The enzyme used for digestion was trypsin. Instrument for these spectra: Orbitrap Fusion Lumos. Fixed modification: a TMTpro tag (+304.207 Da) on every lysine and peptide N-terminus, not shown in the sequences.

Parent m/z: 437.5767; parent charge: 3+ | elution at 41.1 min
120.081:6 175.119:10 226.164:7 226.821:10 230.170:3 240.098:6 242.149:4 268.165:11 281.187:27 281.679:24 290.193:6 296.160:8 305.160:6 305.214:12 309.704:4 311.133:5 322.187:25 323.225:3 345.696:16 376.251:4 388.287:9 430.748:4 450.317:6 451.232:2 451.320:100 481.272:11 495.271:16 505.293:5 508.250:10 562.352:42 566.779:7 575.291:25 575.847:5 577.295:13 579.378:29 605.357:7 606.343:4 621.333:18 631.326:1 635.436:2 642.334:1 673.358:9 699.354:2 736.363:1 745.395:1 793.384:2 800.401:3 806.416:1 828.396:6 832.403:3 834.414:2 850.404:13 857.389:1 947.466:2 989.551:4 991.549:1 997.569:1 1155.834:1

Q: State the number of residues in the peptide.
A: Length: 9 residues.

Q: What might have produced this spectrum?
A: RGGDLGEFR
Assignment confidence: very strong

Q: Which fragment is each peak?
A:
120.081 → F immonium
175.119 → y1+
305.160 → y2-NH3+
305.214 → cleaved tag
322.187 → y2+
345.696 → b4++
430.748 → b6++
451.232 → y3+
495.271 → b7++
508.250 → y4+
621.333 → y5+
673.358 → b4-NH3+
736.363 → y6+
793.384 → y7+
850.404 → y8+